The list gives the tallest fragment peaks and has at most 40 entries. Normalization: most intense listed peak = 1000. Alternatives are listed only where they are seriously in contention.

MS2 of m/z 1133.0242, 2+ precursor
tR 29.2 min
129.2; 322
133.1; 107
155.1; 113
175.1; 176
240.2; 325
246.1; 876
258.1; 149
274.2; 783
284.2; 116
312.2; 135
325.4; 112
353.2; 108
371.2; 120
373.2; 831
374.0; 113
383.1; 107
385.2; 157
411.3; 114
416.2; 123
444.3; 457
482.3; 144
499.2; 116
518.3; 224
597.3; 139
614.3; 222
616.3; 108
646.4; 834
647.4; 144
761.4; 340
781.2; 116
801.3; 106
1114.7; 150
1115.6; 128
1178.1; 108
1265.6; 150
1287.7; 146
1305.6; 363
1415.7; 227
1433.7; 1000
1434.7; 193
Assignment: C[Carbamidomethyl]LVAMEKPASTNSDDVRDEK, probability 90%
Modified residues: carbamidomethylation on C1
Calculated mass: 2264.0413 Da
Precursor error: -3.3 ppm
Share of listed intensity explained: 65%
Organism: Homo sapiens
Observed mass: 2264.034 Da
Cleavage: one end was not made by the enzyme
Residues the ladder does not order: C1-L2, M5-K7, P8-A9, S10-D14, V16-K20
What each peak is: 129.2 = y1-H2O | 133.1 = a1 | 246.1 = a2 | 258.1 = y2-H2O | 274.2 = b2 | 373.2 = b3 | 374.0 = b3 13C | 416.2 = a4 | 444.3 = b4 | 646.4 = y5 | 647.4 = y5 13C | 761.4 = y6 | 1265.6 = y11 | 1415.7 = y13-H2O | 1433.7 = y13 | 1434.7 = y13 13C

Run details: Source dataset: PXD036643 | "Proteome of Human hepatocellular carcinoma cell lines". Sample species: Homo sapiens. Cells lysed in T-PER with sonication, FASP trypsin digestion, high-pH reversed-phase tip fractionation into six fractions; nanoLC C18 80-min gradient on Orbitrap Fusion Lumos, DDA with HCD and ion-trap MS2. Recorded for this sample: run type: fraction series; strain: HCCLM3; material: cultured cells; health: hepatocellular carcinoma; medium: DMEM with 10% fetal bovine serum; extract: whole-cell lysate tryptic peptides, high-pH reversed-phase fractionated; fraction: 1. Protease for the digest: trypsin. Ions fragmented via HCD. The fragment scans are low resolution (about ±0.5 m/z).